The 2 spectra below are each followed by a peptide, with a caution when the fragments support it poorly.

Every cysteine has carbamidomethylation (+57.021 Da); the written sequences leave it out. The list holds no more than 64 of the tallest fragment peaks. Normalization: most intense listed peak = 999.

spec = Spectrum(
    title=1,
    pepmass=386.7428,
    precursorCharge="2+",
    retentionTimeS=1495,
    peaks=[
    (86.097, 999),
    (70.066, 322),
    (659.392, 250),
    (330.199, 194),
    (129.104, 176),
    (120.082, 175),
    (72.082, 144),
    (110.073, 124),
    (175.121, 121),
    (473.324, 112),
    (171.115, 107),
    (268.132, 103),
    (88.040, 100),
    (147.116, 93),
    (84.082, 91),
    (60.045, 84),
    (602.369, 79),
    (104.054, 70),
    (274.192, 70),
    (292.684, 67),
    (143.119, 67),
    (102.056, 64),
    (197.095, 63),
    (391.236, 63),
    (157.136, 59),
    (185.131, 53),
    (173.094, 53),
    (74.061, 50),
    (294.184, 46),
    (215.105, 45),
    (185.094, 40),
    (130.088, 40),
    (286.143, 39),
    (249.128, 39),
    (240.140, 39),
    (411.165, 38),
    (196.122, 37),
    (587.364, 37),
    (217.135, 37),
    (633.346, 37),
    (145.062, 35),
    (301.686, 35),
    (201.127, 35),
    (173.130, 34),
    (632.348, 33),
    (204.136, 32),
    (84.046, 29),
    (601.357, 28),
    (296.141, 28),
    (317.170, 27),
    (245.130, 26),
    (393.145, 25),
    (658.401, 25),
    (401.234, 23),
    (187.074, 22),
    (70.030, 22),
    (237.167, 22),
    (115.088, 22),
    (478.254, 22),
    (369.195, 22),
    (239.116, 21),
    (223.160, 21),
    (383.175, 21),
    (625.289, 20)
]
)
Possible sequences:
#1 LGEGLKR (75%)
Precursor neutral mass: 771.471 Da
Labelled peaks: 84.046 (imm(E-H2O)), 84.082 (imm(K-NH3)), 86.097 (imm(L/I)), 102.056 (imm(E)), 143.119 (a2), 171.115 (b2), 175.121 (y1), 187.074 (internal GE), 237.167 (y4++), 292.684 (y5-H2O++), 301.686 (y5++), 330.199 (y6++), 473.324 (y4), 602.369 (y5), 659.392 (y6)

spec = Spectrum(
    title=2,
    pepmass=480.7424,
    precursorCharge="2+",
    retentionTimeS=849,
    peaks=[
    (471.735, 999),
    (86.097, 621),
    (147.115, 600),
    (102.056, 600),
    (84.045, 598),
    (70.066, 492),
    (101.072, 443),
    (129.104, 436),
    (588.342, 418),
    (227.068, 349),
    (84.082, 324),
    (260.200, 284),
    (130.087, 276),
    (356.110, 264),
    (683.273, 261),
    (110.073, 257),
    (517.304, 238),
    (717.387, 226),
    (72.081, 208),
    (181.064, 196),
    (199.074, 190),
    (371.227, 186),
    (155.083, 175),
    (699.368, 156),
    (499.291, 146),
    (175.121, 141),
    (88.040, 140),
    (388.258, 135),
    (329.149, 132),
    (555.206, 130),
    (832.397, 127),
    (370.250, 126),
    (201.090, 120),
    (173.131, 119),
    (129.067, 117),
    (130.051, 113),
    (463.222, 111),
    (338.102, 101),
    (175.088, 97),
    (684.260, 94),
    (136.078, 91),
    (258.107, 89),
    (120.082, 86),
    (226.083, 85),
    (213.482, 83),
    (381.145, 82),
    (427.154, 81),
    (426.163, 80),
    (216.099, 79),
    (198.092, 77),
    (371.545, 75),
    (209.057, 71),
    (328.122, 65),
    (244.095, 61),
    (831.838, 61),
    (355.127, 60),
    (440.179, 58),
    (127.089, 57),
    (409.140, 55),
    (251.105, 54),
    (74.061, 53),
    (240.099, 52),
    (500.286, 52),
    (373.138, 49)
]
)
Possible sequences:
#1 AGDEAWRR (80%)
Precursor neutral mass: 959.470 Da
Labelled peaks: 84.045 (imm(E-H2O)), 88.040 (imm(D)), 101.072 (a2), 102.056 (imm(E)), 129.067 (b2), 175.121 (y1), 216.099 (a3), 226.083 (b3-H2O), 244.095 (b3), 355.127 (b4-H2O), 373.138 (b4), 426.163 (b5-H2O), 471.735 (p-H2O++), 499.291 (y3-H2O), 517.304 (y3), 588.342 (y4), 699.368 (y5-H2O), 717.387 (y5)

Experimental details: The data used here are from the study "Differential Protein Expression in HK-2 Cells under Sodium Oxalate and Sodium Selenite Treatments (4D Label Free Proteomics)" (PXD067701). Sample from Homo sapiens. Conditions of this sample: strain: HK-2; material: cells. Digestion was done with trypsin. Spectra from Q Exactive, fragmentation method HCD.